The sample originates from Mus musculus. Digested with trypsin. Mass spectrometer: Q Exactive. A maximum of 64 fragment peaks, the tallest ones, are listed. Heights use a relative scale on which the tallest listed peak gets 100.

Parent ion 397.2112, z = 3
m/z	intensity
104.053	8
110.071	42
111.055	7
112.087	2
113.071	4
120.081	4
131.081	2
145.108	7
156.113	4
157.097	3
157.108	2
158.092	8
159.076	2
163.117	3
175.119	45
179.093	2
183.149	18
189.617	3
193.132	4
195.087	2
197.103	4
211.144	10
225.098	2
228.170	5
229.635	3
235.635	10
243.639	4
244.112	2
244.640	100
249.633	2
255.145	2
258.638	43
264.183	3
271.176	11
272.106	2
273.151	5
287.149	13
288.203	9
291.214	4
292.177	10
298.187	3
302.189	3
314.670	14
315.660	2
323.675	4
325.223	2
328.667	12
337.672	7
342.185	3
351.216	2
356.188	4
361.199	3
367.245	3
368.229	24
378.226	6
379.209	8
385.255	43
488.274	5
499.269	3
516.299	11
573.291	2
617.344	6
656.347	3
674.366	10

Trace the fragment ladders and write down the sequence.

The precursor, m/z 397.2112 with charge state 3+, has neutral mass 1188.612 Da.

From a start of water plus a proton (19.018), the y ions read from the C-terminal end:
y1 175.119: +156.101 = R
y2 288.203: +113.084 = L/I
y3 385.255: +97.052 = P
y4 516.299: +131.044 = M
y5 617.344: +101.045 = T
y6 674.366: +57.022 = G
Final y -> MH+: 515.25 = a gap that this step does not resolve

Take a proton (1.007) as the start and read the b series from the N-terminus:
b1 292.177: +291.170 = F with the terminal +144.10
b2 379.209: +87.032 = S
b4 573.291: +194.082 = a gap that could be G + H

From b 379.209, y 674.366 and the neutral mass: 137.05 = H

[iTRAQ4plex]-FSHGTMPLR matches; calculated mass 1188.620 Da. These steps cannot tell L from I.

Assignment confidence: 90%
Assigned peaks: {"imm. M": 104.05, "imm. H": 110.07, "imm. R-NH3": 112.09, "imm. F": 120.08, "int GT-CO": 131.08, "intact tag": 145.11, "y1-H2O": 157.11, "y1-NH3": 158.09, "int GT": 159.08, "y1": 175.12, "int PL-CO": 183.15, "y3++": 193.13, "int HG": 195.09, "int SH-CO": 197.10, "int PL": 211.14, "int SH": 225.10, "b3-H2O++": 249.63, "b3++": 258.64, "a1": 264.18, "y2-NH3": 271.18, "b4++": 287.15, "y2": 288.20, "b1": 292.18, "b5-H2O++": 328.67, "b5++": 337.67, "int MPL": 342.19, "a2": 351.22, "b2-H2O": 361.20, "y3-H2O": 367.25, "y3-NH3": 368.23, "b2": 379.21, "y3": 385.26, "a3": 488.27, "y4-NH3": 499.27, "y4": 516.30, "b4": 573.29, "y5": 617.34, "y6": 674.37}